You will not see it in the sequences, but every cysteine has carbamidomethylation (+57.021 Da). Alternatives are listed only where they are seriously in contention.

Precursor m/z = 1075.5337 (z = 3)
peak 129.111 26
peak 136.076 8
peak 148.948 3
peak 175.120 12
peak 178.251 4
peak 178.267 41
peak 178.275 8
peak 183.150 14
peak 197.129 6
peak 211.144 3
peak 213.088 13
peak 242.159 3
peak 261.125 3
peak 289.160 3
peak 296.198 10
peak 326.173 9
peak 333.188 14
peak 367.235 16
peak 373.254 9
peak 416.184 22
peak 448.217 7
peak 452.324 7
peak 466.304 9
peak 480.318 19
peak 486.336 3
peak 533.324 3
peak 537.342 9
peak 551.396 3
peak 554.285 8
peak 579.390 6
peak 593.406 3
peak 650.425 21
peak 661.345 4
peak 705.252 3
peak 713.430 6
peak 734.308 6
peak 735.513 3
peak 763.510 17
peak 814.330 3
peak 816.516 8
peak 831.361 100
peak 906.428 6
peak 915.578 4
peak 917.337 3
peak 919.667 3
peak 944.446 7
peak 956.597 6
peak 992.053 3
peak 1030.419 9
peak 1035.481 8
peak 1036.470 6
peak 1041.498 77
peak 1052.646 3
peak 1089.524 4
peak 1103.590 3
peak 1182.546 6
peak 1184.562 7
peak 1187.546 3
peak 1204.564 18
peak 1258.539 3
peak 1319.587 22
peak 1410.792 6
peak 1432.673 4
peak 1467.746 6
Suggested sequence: LGIPVVAIIDSNCDPDLIDYPIPGNDDASR
Match probability: 0.99
Calculated monoisotopic mass: 3223.5707 Da
Precursor error: +2.7 ppm
Matched intensity: 68%
Bond coverage: 15 of 29
Measured neutral mass: 3223.579 Da
Residues whose order the peaks leave open: L1-V5, I9-D14, P15-L17, G24-D26, A28-S29
Assignments:
Y immonium	136.076
y1	175.120
internal IP-CO	183.150
internal PV	197.129
internal IP	211.144
internal DP	213.088
internal YP	261.125
internal PVV	296.198
internal PDL	326.173
y3	333.188
internal GIPV	367.235
y8^2+	416.184
y4	448.217
a5	452.324
b5	480.318
a6	551.396
internal PDLID	554.285
b6	579.390
internal PVVAII	593.406
b7	650.425
y7	734.308
a8	735.513
b8	763.510
y8-NH3	814.330
y8	831.361
y9	944.446
y10	1041.498
y11-NH3	1187.546
y11	1204.564
y12	1319.587
y13	1432.673
b14	1467.746

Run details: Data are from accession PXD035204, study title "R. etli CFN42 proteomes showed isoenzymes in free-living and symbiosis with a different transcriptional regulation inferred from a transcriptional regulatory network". Sampled organism(s): Rhizobium etli CFN 42. Comparative proteomics of Rhizobium etli CFN42 grown free-living for 6 h in ammonium-succinate minimal medium versus bacteroids isolated from Phaseolus vulgaris nodules at 18 days post-inoculation. Protein profiles were used to identify condition-specific isoenzymes and to infer transcriptional regulatory networks for each state. Sample conditions: strain: CFN42; material: free-living cells; setting: free-living culture; time: 6 h growth; medium: minimal medium with ammonium chloride and succinate. Cleavage enzyme: trypsin. Instrument = LTQ; fragmentation = HCD.